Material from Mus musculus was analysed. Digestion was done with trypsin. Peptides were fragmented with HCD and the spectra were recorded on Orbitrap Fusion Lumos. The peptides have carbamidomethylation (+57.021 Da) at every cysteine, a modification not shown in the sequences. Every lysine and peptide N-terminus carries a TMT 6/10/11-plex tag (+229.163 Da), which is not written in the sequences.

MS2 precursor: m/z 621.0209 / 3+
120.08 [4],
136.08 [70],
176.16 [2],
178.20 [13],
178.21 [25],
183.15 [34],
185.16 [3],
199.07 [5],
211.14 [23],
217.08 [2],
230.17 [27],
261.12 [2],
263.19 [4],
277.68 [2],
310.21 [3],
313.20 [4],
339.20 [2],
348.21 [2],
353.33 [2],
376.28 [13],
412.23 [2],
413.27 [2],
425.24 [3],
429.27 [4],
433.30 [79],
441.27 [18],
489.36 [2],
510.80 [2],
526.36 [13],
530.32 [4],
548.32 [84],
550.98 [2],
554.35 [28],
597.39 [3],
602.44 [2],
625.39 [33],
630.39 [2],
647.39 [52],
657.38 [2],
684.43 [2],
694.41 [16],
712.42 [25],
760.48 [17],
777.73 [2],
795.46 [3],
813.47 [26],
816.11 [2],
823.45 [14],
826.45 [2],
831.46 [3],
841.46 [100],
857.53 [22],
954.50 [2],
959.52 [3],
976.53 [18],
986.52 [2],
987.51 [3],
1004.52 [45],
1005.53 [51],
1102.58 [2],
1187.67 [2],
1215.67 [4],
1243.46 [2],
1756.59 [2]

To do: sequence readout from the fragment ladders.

Precursor record: m/z 621.0209 | charge 3+ | neutral mass 1860.041 Da.

y series, read from the C-terminus, starting from water plus a proton (19.018):
y1 376.28: +357.26 = K(+229.16)
y2 433.30: +57.02 = G
y3 548.32: +115.02 = D
y4 647.39: +99.07 = V
y5 760.48: +113.09 = L/I
y6 857.53: +97.05 = P
From the last y ion up to MH+: 1003.52 = residues left unassigned

Reading the b ions from the N-terminus, with a proton (1.007) as the start:
b2 441.27: +440.26 = a gap that could be N + P, after taking off the terminal +229.16
b3 554.35: +113.08 = L/I
b4 625.39: +71.04 = A
b5 712.42: +87.03 = S
b6 841.46: +129.04 = E
b7 1004.52: +163.06 = Y

Reading, N- to C-terminus: [440.26]LASEYPLVDGK (unresolved stretches are given as masses). L is written for L/I.

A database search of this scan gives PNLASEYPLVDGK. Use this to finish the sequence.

- (tmt)-PN: calculated 440.259, observed 440.26
Peptide mass: 1860.040 Da (calculated).

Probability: 99%
Explained peaks: b6 841.46, y3 548.32, y2 433.30, immonium Y 136.08, y4 647.39, b7 isotope 1005.53, b7 1004.52, internal PL-28 183.15, b4 625.39, b3 554.35, tag ion 230.17, a6 813.47, b5 712.42, internal PL 211.14, y6 857.53, b2 441.27, a7 976.53, y5 760.48, b5-18 694.41, b6-18 823.45, a3 526.36, y1 376.28, internal SE-18 199.07, y3-18 530.32, y6^2+ 429.27, internal PLV 310.21, internal PLVD 425.24, a4 597.39, a5 684.43, b7-18 986.52, internal SE 217.08, a2 413.27, internal YP 261.12, y7^2+ 510.80